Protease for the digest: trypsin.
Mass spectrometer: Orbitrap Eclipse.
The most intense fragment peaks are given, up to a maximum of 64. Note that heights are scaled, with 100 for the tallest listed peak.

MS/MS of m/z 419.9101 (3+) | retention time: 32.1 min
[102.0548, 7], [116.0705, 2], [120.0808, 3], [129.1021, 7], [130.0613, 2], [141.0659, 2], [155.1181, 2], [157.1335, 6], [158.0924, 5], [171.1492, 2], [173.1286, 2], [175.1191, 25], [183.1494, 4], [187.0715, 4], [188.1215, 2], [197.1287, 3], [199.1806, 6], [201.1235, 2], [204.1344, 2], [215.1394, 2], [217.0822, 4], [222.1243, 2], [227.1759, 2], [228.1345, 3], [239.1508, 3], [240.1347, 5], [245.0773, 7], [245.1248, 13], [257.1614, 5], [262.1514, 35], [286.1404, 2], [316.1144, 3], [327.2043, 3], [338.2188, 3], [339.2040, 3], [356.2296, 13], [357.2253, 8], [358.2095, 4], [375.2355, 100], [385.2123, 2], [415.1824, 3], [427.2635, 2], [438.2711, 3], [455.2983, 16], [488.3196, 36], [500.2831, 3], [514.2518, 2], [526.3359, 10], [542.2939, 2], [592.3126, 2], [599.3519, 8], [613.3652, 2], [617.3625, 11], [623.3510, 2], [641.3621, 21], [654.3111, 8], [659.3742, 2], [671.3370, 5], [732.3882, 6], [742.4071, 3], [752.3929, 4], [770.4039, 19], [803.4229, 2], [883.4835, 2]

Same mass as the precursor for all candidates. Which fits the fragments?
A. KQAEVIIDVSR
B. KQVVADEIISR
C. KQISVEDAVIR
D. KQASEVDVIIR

B - KQVVADEIISR.

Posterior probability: 0.99
Peak labels: 102.0548: immonium E, 120.0808: b2-H2O²⁺, 158.0924: y1-NH3, 173.1286: internal IS-CO, 175.1191: y1, 187.0715: internal AD, 188.1215: y3²⁺, 199.1806: internal II-CO, 201.1235: internal IS, 217.0822: internal DE-CO, 227.1759: internal II, 228.1345: internal QV, 239.1508: b2-H2O, 240.1347: b2-NH3, 245.0773: internal DE, 245.1248: y2-NH3, 257.1614: b2, 262.1514: y2, 286.1404: internal VAD, 316.1144: internal ADE, 327.2043: internal QVV, 338.2188: b3-H2O, 339.2040: b3-NH3, 356.2296: b3, 357.2253: y3-H2O, 358.2095: y3-NH3, 375.2355: y3, 415.1824: internal VADE, 438.2711: b4-NH3, 455.2983: b4, 488.3196: y4, 526.3359: b5, 599.3519: y5-H2O, 613.3652: a6, 617.3625: y5, 623.3510: b6-H2O, 641.3621: b6, 732.3882: y6, 742.4071: a7, 752.3929: b7-H2O, 770.4039: b7, 803.4229: y7, 883.4835: b8